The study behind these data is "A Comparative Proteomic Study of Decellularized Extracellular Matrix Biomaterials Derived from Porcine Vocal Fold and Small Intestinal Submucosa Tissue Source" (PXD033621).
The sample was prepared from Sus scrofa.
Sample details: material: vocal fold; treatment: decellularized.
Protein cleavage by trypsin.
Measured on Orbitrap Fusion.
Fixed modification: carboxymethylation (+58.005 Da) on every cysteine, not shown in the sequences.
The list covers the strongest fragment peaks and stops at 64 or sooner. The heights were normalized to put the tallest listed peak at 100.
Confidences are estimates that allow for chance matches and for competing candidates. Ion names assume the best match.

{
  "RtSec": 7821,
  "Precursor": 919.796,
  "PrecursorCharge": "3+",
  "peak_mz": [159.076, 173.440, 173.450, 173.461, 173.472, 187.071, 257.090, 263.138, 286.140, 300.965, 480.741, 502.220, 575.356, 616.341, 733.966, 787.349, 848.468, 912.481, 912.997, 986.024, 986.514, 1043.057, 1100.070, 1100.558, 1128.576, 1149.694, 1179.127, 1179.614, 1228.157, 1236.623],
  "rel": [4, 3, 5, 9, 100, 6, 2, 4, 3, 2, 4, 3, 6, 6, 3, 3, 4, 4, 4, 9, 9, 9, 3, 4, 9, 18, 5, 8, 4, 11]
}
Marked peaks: y6 616.341, y11 1149.694, y11^2 575.356, y17^2 912.481, y18^2 +F 986.024, y20^2 +DI 1100.070, y21^2 +G 1128.576, y22^2 +T 1179.127, y23^2 +D 1236.623, b2 +DA 187.071, b3 +V 286.140, b5 +DT 502.220, b8 +GDI 787.349, a2 159.076
Best hit: DAVDTGDIFESFSSHPPLILPLGSSR
How sure: very likely, 90%
Alternative assignments: none
Chemical formula: C123H189N31O41; Monoisotopic mass: 2756.3657 Da; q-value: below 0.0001; Neutral mass: 2756.366 Da; Stretches of unproven order: D1-A2, D7-I8, E10-H15, P16-L20, P21-R26